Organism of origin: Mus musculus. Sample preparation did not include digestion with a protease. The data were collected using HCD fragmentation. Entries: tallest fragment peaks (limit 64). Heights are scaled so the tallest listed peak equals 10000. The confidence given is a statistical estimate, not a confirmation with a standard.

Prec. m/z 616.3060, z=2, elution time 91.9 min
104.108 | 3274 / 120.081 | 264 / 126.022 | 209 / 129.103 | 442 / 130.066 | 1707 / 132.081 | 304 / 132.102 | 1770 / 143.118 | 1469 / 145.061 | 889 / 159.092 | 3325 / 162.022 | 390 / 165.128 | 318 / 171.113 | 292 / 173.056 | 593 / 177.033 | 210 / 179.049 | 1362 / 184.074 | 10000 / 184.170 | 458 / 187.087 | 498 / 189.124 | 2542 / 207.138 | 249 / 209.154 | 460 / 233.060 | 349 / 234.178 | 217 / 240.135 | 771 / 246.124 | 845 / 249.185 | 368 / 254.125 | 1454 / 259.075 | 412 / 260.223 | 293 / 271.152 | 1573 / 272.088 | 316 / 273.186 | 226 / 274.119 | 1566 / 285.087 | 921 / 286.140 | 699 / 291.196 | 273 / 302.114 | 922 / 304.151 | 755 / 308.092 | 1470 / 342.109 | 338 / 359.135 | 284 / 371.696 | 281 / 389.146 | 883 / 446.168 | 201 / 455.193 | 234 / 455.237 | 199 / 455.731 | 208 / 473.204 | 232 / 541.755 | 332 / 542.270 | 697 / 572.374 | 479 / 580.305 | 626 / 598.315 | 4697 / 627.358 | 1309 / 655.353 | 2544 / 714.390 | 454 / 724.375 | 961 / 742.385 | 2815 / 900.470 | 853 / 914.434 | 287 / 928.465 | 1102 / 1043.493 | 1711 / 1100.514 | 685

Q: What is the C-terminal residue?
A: L/I = leucine or isoleucine.

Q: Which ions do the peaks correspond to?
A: [(132.102, "y(1) +L"), (189.124, "y(2) +G"), (304.151, "y(3) +D"), (271.152, "b(2) +NR"), (455.237, "b(4) +PS"), (542.270, "b(5) +S"), (655.353, "b(6) +I"), (742.385, "b(7) +S"), (371.696, "b(7)^2"), (928.465, "b(8) +W"), (1043.493, "b(9) +D"), (1100.514, "b(10) +G"), (171.113, "y(2)-H2O"), (286.140, "y(3)-H2O"), (254.125, "b(2)-NH3"), (724.375, "b(7)-H2O"), (455.731, "b(8)-H2O^2"), (541.755, "b(10)-H2O^2"), (627.358, "a(6)"), (714.390, "a(7)"), (900.470, "a(8)"), (359.135, "int(WDG)"), (389.146, "int(SWD)"), (446.168, "int(SWDG)"), (159.092, "Imm-W")]

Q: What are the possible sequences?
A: {"NRPSSISWDGL": 0.99}